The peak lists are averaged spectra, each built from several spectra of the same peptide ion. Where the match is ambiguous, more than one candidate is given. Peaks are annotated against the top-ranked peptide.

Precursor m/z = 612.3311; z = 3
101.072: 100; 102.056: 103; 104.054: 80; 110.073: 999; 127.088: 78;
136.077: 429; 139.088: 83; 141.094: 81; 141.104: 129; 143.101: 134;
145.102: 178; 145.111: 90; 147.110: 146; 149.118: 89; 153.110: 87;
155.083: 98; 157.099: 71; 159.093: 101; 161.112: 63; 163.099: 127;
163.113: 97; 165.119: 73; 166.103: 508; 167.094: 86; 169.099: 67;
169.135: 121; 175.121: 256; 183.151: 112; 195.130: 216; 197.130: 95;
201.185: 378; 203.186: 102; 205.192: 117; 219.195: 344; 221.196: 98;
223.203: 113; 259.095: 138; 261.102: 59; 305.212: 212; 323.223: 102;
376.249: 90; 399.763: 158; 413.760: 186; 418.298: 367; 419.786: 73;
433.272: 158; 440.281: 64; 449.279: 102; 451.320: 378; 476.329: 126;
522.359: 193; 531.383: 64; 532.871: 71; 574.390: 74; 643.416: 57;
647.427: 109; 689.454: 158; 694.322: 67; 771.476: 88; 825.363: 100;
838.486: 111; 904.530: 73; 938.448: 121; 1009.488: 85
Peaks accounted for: Imm-Q at 101.072 | Imm-E at 102.056 | Imm-M at 104.054 | Imm-H at 110.073 | y1 at 175.121 | intact tag at 305.212 | b5++ at 413.760 | b1 at 418.298 | b6++ at 449.279 | b2 at 531.383 | b4 at 689.454 | y5 at 694.322 | y6 at 825.363 | y7 at 938.448 | y8 at 1009.488
Suggested sequence: [+304.2054]-ILTGHALMFEQDR (99%)
Chemical formula: C74[13C]7H131N22[15N]O23S; Cleavages seen: 8 of 12

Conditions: The sample was taken from Escherichia coli. Peptide fragmentation: HCD.